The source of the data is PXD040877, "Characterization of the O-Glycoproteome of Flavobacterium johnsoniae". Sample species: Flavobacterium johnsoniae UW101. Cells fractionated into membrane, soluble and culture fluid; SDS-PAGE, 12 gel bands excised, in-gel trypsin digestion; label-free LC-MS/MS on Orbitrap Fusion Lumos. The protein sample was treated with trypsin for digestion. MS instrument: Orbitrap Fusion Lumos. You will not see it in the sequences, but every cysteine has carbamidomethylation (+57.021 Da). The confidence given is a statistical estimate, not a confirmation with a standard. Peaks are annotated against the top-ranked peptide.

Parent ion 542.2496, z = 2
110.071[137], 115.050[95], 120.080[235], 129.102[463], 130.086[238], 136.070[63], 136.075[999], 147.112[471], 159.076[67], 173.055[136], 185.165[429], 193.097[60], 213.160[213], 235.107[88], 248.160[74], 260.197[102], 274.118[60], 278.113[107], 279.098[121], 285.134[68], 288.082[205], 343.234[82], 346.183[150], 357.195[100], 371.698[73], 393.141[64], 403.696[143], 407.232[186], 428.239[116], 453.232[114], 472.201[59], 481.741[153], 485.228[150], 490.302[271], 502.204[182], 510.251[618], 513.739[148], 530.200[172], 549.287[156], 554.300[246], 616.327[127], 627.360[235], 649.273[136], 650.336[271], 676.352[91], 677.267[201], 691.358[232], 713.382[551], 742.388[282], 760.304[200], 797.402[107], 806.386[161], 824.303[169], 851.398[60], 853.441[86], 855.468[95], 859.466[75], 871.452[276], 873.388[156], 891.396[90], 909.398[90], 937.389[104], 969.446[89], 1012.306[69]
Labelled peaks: 147.112 [y1 +K], 260.197 [y2 +L], 407.232 [y3 +M(ox)], 554.300 [y4 +F], 691.358 [y5 +H], 346.183 [y5 2+], 806.386 [y6 +D], 403.696 [y6 2+], 969.446 [y7 +Y], 485.228 [y7 2+], 513.739 [y8 2+ +G], 115.050 [b2 +GG], 278.113 [b3 +Y], 393.141 [b4 +D], 530.200 [b5 +H], 677.267 [b6 +F], 824.303 [b7 +M(ox)], 937.389 [b8 +L], 129.102 [y1-H2O], 130.086 [y1-NH3], 343.234 [y3-CH4SO], 490.302 [y4-CH4SO], 627.360 [y5-CH4SO], 742.388 [y6-CH4SO], 371.698 [y6-CH4SO 2+], 453.232 [y7-CH4SO 2+], 481.741 [y8-CH4SO 2+], 760.304 [b7-CH4SO], 873.388 [b8-CH4SO], 502.204 [a5], 649.273 [a6], 909.398 [a8], 510.251 [precursor-CH4SO 2+], 110.071 [imm(H)], 120.080 [imm(F)], 136.075 [imm(Y)]
Hits:
- GGYDHFM(ox)LK (high, 99%)
Modified residues: oxidation on M7
Elemental formula: C49H70N12O14S
Theoretical neutral mass: 1082.4855 Da
Bond coverage: 8 of 8
Protein match: Glutamine--fructose-6-phosphate aminotransferase [isomerizing] (glmS, A5FLQ7)
Protein positions: 253-261
Precursor neutral mass: 1082.485 Da
Order not shown by the fragments: none